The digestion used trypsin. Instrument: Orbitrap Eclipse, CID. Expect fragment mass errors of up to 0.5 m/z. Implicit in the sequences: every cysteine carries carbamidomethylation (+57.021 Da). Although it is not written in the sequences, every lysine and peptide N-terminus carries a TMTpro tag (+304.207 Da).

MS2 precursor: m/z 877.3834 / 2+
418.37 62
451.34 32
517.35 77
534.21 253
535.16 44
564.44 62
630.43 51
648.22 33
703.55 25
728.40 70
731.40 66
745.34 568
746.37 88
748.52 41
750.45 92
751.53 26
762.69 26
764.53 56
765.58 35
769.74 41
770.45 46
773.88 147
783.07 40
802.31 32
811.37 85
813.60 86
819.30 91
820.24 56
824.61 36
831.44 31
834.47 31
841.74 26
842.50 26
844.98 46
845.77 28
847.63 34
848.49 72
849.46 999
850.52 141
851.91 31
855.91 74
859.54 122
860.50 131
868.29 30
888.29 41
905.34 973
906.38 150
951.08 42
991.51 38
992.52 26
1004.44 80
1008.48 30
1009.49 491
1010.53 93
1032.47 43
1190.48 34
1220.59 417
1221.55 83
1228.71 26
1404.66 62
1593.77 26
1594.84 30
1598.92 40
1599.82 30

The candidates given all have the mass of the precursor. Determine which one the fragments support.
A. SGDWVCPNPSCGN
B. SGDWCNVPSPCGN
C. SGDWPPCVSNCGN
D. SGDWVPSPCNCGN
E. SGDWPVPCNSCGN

Answer: A

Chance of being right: 99%
Matched peaks: {"534.21": "y5", "535.16": "y5 isotope", "564.44": "b3", "648.22": "y6", "745.34": "y7", "746.37": "y7 isotope", "750.45": "b4", "751.53": "b4 isotope", "831.44": "b5-H2O", "849.46": "b5", "850.52": "b5 isotope", "888.29": "y8-NH3", "905.34": "y8", "906.38": "y8 isotope", "991.51": "b6-H2O", "992.52": "b6-H2O isotope", "1004.44": "y9", "1009.49": "b6", "1010.53": "b6 isotope", "1190.48": "y10", "1220.59": "b8", "1221.55": "b8 isotope", "1404.66": "b10", "1593.77": "a12"}